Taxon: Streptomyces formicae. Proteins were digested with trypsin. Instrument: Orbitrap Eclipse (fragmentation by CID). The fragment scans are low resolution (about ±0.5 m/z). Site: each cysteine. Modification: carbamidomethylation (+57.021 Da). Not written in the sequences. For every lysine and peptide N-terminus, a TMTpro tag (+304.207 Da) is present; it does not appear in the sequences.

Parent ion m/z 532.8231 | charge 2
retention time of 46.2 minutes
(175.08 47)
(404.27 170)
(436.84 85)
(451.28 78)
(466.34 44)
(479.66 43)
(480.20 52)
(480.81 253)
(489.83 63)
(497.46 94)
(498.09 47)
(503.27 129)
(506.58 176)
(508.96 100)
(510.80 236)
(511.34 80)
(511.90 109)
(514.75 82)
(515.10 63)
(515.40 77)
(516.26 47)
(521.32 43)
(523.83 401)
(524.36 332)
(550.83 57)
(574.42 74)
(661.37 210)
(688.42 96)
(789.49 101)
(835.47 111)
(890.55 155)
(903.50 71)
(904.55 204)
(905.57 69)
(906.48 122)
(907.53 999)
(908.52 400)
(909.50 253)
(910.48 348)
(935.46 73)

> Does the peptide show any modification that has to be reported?
Negative.

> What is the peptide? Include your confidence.
- VGLNTTR	95%

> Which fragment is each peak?
175.08: y1+, 404.27: b1+, 523.83: precursor-H2O++, 574.42: b3+, 661.37: y6+, 688.42: b4+, 789.49: b5+, 890.55: b6+

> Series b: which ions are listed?
b1, b3, b4, b5 and b6.

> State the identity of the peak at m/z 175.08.
What appears at m/z 175.08 is y1+, namely the last residue (R), charge 1+.

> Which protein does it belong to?
Acyl-CoA dehydrogenase (J4032_00550, A0ABY3WCA4), residues 526 to 532; the same sequence is also encoded elsewhere (other genes: 1).